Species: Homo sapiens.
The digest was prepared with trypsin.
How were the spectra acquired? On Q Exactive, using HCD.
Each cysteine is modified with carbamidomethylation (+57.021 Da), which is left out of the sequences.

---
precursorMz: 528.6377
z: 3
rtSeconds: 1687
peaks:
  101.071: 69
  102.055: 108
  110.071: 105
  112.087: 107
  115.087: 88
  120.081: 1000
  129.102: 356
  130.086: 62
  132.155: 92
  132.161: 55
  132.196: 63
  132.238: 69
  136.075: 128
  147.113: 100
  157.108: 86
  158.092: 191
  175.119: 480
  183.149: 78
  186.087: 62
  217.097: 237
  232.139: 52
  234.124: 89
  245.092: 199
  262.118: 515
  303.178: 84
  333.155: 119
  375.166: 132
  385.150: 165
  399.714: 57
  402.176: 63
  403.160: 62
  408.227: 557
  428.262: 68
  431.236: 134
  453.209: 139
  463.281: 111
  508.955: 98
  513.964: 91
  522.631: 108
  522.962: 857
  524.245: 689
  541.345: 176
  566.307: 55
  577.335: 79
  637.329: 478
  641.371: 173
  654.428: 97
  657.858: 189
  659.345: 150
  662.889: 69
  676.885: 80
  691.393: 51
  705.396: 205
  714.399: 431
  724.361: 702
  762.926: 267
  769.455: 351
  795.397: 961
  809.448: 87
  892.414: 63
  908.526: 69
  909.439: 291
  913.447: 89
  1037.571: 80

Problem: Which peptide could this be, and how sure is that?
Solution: {"RLTGLLDREVQAGR": 0.99}

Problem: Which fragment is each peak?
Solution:
- y1+, 175.119
- y2+, 232.139
- y3+, 303.178
- y4+, 431.236
- y6+, 659.345
- y7++, 408.227
- y12++, 657.858
- y13++, 714.399
- b4+, 428.262
- b5+, 541.345
- b6+, 654.428
- b7+, 769.455
- b8++, 463.281
- b10++, 577.335
- b11++, 641.371
- b12++, 676.885
- b13++, 705.396
- y1-H2O+, 157.108
- y1-NH3+, 158.092
- y7-NH3++, 399.714
- y8-NH3+, 913.447
- b8-NH3+, 908.526
- b9-NH3+, 1037.571
- precursor-H2O+++, 522.631
- precursor-NH3+++, 522.962
- immonium Q, 101.071
- immonium E, 102.055
- immonium R-NH3, 112.087

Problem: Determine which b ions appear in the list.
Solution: b4, b5, b6, b7, b8, b10, b11, b12 and b13.

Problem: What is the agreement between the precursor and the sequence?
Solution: Calculated m/z 528.6374 implies an error of +0.6 ppm.

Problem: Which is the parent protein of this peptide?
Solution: Alpha-protein kinase 3 (ALPK3, Q96L96), residues 1039 to 1052.

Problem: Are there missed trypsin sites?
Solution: The number of missed sites is 2: after R1 and R8.